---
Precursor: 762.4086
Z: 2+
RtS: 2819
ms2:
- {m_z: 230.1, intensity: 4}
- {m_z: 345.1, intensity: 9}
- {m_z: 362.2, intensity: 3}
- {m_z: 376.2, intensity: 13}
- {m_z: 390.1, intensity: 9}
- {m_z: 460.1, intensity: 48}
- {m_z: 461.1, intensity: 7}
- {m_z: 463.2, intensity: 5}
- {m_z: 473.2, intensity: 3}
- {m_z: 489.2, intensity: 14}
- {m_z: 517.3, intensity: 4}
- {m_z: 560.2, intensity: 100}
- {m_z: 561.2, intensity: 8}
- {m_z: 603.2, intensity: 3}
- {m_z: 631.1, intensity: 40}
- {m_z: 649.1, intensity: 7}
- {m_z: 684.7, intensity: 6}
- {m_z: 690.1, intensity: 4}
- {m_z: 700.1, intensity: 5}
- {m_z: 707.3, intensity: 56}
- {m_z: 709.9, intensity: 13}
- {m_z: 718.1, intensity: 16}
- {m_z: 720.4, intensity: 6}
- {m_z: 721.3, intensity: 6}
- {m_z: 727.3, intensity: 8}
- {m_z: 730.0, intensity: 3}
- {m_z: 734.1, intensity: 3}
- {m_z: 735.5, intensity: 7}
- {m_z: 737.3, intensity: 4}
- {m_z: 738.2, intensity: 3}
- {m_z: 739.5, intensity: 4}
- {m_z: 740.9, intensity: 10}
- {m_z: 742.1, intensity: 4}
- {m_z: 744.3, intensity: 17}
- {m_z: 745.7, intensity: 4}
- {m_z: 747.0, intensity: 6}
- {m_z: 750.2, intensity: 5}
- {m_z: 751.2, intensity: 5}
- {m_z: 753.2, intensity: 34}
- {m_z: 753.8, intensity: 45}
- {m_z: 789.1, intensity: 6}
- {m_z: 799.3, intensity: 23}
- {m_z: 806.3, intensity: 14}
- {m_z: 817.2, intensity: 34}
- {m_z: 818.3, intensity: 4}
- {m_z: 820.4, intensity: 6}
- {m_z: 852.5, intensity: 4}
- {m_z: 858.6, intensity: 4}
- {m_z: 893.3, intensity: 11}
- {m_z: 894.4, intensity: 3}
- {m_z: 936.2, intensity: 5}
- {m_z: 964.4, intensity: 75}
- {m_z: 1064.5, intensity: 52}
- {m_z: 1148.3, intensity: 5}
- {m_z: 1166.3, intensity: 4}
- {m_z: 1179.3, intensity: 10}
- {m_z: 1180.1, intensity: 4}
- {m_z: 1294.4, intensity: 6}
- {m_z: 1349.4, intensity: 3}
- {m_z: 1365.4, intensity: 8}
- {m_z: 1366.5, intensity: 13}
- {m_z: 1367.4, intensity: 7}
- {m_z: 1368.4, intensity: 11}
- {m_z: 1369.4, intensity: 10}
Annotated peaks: y1 (376.2), y2 (463.2), y3 (560.2), y4 (707.3), y5 (806.3), y6 (893.3), y8 (1064.5), y9 (1179.3), b1 (345.1), b2 (460.1), b3 (517.3), b4 (631.1), b5 (718.1), b6 (817.2), b7 (964.4), b9 (1148.3), b5-H2O (700.1), b6-H2O (799.3), a3 (489.2), a4 (603.2), prec-H2O(2+) (753.2), b2 isotope (461.1), y3 isotope (561.2), b6 isotope (818.3), y6 isotope (894.4), y9 isotope (1180.1)
Assignment: (tmt)-DDGNSVFPSK(tmt)
Certainty: 99%
PTMs: a TMT 6/10/11-plex tag on the N-terminus and a TMT 6/10/11-plex tag on K10
Calculated mass: 1522.8033 Da
Cleavages seen: 9 of 9
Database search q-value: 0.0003
Source protein: Potassium/sodium hyperpolarization-activated cyclic nucleotide-gated channel 1 (Hcn1, O88704)
Protein positions: 15-24
Residues the ladder does not order: none

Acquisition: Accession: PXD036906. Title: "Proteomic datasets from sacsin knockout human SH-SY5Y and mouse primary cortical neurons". The sample derives from Mus musculus. The digesting enzyme was trypsin. Ions fragmented via CID. Fragments were measured at unit resolution, so match them within 0.5 m/z.